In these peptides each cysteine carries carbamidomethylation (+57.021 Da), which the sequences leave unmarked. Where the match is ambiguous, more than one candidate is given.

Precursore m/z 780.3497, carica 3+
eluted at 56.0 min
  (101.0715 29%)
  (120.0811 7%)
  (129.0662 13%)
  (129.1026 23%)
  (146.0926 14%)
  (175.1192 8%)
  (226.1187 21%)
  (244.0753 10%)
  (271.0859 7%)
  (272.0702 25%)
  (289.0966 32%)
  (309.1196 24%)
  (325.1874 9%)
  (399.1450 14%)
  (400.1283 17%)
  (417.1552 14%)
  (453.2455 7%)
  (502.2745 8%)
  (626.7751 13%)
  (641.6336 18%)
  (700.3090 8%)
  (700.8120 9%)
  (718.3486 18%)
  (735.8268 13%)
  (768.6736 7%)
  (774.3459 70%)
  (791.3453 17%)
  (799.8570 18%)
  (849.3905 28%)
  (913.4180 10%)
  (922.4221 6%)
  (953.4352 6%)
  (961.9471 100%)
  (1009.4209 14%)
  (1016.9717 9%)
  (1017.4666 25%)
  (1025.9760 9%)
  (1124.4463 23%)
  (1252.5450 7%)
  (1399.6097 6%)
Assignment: QCQPQVQAFKDCMSEQQAR [very high, 99%]
Formula: C94H151N31O33S3
Error: +0.9 ppm
Intensity explained: 87%
Neutral mass: 2338.027 Da
Stretches of unproven order: Q1-C2, Q5-V6, S14-E15, Q16-A18
Fragment matches:
  (101.0715 29%) [a1]
  (120.0811 7%) [imm F]
  (129.0662 13%) [?]
  (129.1026 23%) [?]
  (146.0926 14%) [?]
  (175.1192 8%) [y1]
  (226.1187 21%) [internal QP]
  (244.0753 10%) [?]
  (271.0859 7%) [b2-H2O]
  (272.0702 25%) [b2-NH3]
  (289.0966 32%) [b2]
  (309.1196 24%) [?]
  (325.1874 9%) [internal PQV]
  (399.1450 14%) [b3-H2O]
  (400.1283 17%) [b3-NH3]
  (417.1552 14%) [b3]
  (453.2455 7%) [internal QPQV]
  (502.2745 8%) [y4]
  (626.7751 13%) [y10^2+]
  (641.6336 18%) [y16^3+]
  (700.3090 8%) [y11^2+]
  (700.8120 9%) [y11^2+ 13C]
  (718.3486 18%) [y6]
  (735.8268 13%) [y12^2+]
  (768.6736 7%) [?]
  (774.3459 70%) [parent-H2O^3+]
  (791.3453 17%) [y13-NH3^2+]
  (799.8570 18%) [y13^2+]
  (849.3905 28%) [y7]
  (913.4180 10%) [y15^2+]
  (922.4221 6%) [b8-H2O]
  (953.4352 6%) [y16-NH3^2+]
  (961.9471 100%) [y16^2+]
  (1009.4209 14%) [y8]
  (1016.9717 9%) [y17-H2O^2+]
  (1017.4666 25%) [y17-NH3^2+]
  (1025.9760 9%) [y17^2+]
  (1124.4463 23%) [y9]
  (1252.5450 7%) [y10]
  (1399.6097 6%) [y11]

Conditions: The sample material stems from Homo sapiens. Experimental condition: strain: K562; material: cytoplasmic fraction; extract: total protein; method: nanoLC-MS/MS Q Exactive Plus, data-dependent. Digestion of the proteins employed trypsin. The method of fragmentation was HCD.